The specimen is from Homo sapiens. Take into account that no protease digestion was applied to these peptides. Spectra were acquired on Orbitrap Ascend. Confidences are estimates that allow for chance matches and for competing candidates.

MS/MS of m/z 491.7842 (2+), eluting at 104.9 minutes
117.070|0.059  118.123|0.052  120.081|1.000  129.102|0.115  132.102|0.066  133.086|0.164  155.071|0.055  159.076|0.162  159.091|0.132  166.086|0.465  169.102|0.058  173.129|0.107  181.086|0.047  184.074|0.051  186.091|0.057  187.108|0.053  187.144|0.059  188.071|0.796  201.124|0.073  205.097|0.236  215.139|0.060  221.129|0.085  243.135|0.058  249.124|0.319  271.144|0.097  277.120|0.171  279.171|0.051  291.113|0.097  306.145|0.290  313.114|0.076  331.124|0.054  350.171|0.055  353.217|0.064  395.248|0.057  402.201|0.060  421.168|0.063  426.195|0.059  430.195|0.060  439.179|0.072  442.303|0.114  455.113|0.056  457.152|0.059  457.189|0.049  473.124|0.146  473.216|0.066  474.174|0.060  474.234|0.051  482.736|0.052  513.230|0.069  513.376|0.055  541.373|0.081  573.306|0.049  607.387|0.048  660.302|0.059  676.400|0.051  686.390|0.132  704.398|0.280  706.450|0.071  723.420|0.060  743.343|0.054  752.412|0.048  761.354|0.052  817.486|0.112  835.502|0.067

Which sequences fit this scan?
  FEVKSLIF (99%)

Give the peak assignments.
- immonium F, 120.081
- y1, 166.086
- a2, 249.124
- b2, 277.120
- y2, 279.171
- int. KSLI, 442.303
- b5-18, 573.306
- y5, 607.387
- b6-18, 686.390
- b6, 704.398
- y6, 706.450
- b7, 817.486
- y7, 835.502

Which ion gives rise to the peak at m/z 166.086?
It is y1 at m/z 166.086: the last residue (F), charge 1+.

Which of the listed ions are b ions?
b2, b6 and b7.